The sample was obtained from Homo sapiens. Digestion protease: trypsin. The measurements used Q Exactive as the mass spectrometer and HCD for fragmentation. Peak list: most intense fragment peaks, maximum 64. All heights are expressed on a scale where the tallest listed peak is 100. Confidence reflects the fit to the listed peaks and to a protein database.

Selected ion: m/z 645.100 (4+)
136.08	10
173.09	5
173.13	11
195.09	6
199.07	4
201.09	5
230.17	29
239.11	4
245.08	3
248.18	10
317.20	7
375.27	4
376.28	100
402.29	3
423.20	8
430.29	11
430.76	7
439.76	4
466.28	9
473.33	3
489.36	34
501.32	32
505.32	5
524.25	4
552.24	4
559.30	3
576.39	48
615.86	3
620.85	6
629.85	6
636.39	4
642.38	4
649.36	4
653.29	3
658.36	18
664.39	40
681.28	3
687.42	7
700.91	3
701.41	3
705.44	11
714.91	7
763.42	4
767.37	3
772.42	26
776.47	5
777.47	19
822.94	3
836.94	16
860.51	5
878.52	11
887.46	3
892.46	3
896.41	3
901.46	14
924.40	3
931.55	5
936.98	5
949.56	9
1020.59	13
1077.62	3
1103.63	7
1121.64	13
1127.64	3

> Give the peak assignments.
[(376.28, "y1"), (489.36, "y2"), (576.39, "y3"), (705.44, "y4"), (776.47, "y5"), (317.20, "b1"), (430.29, "b2"), (501.32, "b3"), (664.39, "b4"), (777.47, "b5"), (878.52, "b6"), (949.56, "b7"), (1020.59, "b8"), (1121.64, "b9"), (629.85, "b10++"), (658.36, "b11++"), (714.91, "b12++"), (772.42, "b13++"), (836.94, "b14++"), (901.46, "b15++"), (936.98, "b16++"), (687.42, "y4-H2O"), (860.51, "b6-H2O"), (931.55, "b7-H2O"), (1103.63, "b9-H2O"), (620.85, "b10-H2O++"), (649.36, "b11-H2O++"), (763.42, "b13-H2O++"), (892.46, "b15-H2O++"), (402.29, "a2"), (473.33, "a3"), (636.39, "a4"), (173.09, "TA internal"), (195.09, "HG internal"), (201.09, "EA internal"), (239.11, "TH internal"), (245.08, "DE internal"), (423.20, "HGLD internal"), (136.08, "imm(Y)"), (230.17, "cleaved tag")]

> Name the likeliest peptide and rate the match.
[TMT6plex]-SLAYLTAATHGLDEEAESLK[TMT6plex]
How sure: 99%

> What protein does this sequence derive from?
Coatomer subunit alpha (COPA, P53621), residues 756 to 775.

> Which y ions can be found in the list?
y1, y2, y3, y4 and y5.

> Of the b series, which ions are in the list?
b1, b2, b3, b4, b5, b6, b7, b8, b9, b10, b11, b12, b13, b14, b15 and b16.